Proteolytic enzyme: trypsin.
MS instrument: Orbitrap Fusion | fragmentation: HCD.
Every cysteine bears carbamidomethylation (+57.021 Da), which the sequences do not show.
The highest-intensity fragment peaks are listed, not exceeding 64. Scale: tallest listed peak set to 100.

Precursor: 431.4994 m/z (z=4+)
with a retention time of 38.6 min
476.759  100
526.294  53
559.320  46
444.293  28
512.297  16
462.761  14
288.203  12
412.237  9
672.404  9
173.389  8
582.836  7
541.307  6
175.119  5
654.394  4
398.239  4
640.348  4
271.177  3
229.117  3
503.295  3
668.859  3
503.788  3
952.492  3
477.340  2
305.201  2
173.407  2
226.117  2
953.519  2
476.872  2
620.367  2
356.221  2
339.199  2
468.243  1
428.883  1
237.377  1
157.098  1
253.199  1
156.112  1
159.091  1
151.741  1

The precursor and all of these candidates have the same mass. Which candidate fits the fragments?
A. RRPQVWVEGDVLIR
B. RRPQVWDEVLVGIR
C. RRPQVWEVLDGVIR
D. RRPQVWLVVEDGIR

Candidate C.

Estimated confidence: 99%
Explained peaks: y1 at 175.119 | y2 at 288.203 | y4 at 444.293 | y5 at 559.320 | y6 at 672.404 | b6++ at 412.237 | b7++ at 476.759 | b8++ at 526.294 | b9++ at 582.836 | b10++ at 640.348 | b11++ at 668.859 | y2-NH3 at 271.177 | y5-H2O at 541.307 | y6-H2O at 654.394 | b5-NH3 at 620.367 | b7-NH3++ at 468.243 | internal-GV at 157.098 | internal-PQ at 226.117 | internal-EV at 229.117 | Imm-W at 159.091